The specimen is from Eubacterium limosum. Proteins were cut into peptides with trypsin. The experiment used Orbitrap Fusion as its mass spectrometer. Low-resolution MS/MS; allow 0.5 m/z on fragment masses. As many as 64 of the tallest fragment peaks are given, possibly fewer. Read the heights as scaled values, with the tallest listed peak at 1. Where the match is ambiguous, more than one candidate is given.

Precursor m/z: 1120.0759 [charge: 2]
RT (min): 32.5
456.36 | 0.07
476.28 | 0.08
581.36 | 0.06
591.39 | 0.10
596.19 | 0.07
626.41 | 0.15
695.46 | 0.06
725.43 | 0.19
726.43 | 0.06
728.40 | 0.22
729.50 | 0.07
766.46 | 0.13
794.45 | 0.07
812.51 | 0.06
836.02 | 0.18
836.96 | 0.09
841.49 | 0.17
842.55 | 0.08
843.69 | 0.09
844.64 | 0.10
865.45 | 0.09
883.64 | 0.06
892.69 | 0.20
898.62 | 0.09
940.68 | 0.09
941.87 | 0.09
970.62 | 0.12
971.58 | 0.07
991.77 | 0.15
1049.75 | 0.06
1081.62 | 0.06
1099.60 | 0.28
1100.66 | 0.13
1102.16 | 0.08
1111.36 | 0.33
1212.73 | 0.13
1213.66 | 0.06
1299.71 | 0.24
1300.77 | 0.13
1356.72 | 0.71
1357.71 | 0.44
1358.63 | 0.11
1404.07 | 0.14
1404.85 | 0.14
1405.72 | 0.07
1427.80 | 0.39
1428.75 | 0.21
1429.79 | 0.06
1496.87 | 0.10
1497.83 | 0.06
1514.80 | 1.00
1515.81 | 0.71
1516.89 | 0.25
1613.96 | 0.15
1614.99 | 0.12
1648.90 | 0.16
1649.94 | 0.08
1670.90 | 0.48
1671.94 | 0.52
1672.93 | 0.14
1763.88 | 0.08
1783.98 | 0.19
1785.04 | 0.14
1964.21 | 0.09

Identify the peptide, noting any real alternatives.
1) AADVVLGVSAGSIEELHDTVEK (prob. 99%)

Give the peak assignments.
1514.80  y14
1515.81  y14 isotope
1356.72  y12
1671.94  y16 isotope
1670.90  y16
1357.71  y12 isotope
1427.80  y13
1111.36  prec-H2O++
1099.60  y9
1299.71  y11
728.40  y6
1428.75  y13 isotope
892.69  y17++
1783.98  y17
725.43  b8
836.02  y16++
841.49  y7
1648.90  b17
1613.96  y15
991.77  y19++
626.41  b7
1785.04  y17 isotope
1100.66  y9 isotope
1300.77  y11 isotope
1212.73  y10
970.62  y8
1614.99  y15 isotope
591.39  y5
1496.87  y14-H2O
865.45  b10-H2O
940.68  b11
842.55  y7 isotope
476.28  y4
1649.94  b17 isotope
1763.88  b18
794.45  b9-H2O
971.58  y8 isotope
729.50  y6 isotope
456.36  b5
1213.66  y10 isotope
726.43  b8 isotope
883.64  b10
812.51  b9
1081.62  y9-H2O